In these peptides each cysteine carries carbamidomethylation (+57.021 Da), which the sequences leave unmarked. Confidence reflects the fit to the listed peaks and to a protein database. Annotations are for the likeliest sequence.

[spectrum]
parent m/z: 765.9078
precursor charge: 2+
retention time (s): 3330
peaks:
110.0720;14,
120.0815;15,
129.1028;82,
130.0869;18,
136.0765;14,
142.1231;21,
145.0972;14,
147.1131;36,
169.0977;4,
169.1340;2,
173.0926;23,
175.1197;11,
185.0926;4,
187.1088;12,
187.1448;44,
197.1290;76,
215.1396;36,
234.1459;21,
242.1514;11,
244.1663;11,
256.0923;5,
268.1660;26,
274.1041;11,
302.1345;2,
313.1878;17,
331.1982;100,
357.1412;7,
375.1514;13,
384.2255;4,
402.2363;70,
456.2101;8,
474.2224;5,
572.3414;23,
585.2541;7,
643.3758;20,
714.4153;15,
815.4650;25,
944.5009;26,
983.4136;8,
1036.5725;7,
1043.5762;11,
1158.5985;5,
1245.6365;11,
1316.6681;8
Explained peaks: y1-18 (129.1028); y1-17 (130.0869); internal-TA-28 (145.0972); y1 (147.1131); internal-AP (169.0977); internal-TA (173.0926); internal-PS (185.0926); a2 (187.1448); b2-18 (197.1290); b2 (215.1396); y2 (234.1459); internal-AGI (242.1514); internal-ASD-18 (256.0923); b3-18 (268.1660); internal-ASD (274.1041); internal-SDV (302.1345); y3-18 (313.1878); y3 (331.1982); internal-TASD (375.1514); y4-18 (384.2255); y4 (402.2363); y6 (572.3414); y7 (643.3758); y8 (714.4153); y9 (815.4650); y10 (944.5009); y11 (1043.5762); y12 (1158.5985); y13 (1245.6365); y14 (1316.6681)
Proposed sequence: ITASDVETAAGIAPSK
Probability correct: 99%
Modified residues: none | Share of listed intensity explained: 84% | Bonds covered: 13 of 15 | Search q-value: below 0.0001 | Neutral mass: 1529.801 Da | Residues the ladder does not order: I1-T2, G11-I12

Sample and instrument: The sample under study is from Arabidopsis thaliana. Sample details: strain: Col-0; material: roots; treatment: naphthyl acetic acid; dose: 5 µM; time: 3 days after treatment (17 days growth); medium: 0.3x Murashige and Skoog, 1% sucrose, liquid; extract: anti-GFP co-immunoprecipitation of crosslinked microsomes. Enzyme used for proteolysis: trypsin. Acquisition instrument: Q Exactive.